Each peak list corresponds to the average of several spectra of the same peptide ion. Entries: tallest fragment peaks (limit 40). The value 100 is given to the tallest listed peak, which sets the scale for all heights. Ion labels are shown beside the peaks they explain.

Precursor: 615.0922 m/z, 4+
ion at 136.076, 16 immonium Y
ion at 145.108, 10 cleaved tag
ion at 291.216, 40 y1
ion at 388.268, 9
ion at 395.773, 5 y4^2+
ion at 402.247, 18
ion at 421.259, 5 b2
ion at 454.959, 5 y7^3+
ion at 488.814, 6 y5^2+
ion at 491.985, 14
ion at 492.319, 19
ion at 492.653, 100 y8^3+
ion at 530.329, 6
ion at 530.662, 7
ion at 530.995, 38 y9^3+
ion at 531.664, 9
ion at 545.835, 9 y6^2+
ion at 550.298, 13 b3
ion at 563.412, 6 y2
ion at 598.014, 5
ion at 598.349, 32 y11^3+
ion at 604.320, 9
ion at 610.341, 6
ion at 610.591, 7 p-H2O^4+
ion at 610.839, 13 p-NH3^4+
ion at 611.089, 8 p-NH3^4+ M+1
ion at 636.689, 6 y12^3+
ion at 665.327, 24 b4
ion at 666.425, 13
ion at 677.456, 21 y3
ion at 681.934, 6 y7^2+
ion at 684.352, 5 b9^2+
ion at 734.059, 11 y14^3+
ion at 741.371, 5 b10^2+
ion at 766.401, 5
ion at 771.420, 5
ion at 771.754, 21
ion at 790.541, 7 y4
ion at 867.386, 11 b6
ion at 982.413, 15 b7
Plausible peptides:
* [iTRAQ4plex]-LYEDSDDLK[iTRAQ4plex]NWINK[iTRAQ4plex]K[iTRAQ4plex] - 0.99
Molecular formula: C100[13C]12H177N25[15N]4O32 | Share of listed intensity explained: 74% | Cleavages seen: 13 of 14 | Order taken from the database: S5-D6

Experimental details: Origin (species): Plasmodium falciparum. Fragmented by HCD.